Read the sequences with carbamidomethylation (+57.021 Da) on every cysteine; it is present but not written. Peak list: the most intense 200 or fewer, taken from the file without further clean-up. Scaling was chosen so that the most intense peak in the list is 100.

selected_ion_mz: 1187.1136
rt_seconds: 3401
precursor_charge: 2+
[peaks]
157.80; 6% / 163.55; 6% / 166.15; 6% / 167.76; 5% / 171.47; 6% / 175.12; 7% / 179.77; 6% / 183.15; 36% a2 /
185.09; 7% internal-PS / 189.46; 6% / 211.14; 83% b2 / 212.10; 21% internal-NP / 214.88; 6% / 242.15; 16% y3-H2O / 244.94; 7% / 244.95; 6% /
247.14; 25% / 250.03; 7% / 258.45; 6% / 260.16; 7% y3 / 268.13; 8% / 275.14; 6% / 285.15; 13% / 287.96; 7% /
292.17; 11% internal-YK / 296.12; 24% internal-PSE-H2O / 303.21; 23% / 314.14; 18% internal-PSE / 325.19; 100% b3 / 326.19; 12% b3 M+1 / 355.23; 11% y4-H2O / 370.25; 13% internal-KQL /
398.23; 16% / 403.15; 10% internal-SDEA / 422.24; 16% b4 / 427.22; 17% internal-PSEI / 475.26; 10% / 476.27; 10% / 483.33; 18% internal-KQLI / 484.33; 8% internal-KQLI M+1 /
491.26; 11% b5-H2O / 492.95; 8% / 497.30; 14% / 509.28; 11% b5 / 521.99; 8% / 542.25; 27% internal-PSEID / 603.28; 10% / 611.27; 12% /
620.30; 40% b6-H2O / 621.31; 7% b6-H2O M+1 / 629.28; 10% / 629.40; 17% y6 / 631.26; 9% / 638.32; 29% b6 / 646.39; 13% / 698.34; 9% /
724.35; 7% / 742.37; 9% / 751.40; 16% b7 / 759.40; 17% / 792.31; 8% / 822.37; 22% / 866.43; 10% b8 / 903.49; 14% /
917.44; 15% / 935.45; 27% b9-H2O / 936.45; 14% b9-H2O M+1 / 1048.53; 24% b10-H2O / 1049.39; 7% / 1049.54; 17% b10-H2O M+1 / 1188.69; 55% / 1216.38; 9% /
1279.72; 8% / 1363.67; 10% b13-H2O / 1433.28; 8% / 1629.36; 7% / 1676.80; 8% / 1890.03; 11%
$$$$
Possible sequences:
- [Delta:H(2)C(2)]-IANPSEIDSLLSDEAYKQLIGA: about even, 40%
Measured neutral mass: 2372.213 Da

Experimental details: Species: Flavobacterium johnsoniae UW101. Digestion was done with trypsin. For these measurements the instrument was Orbitrap Fusion Lumos.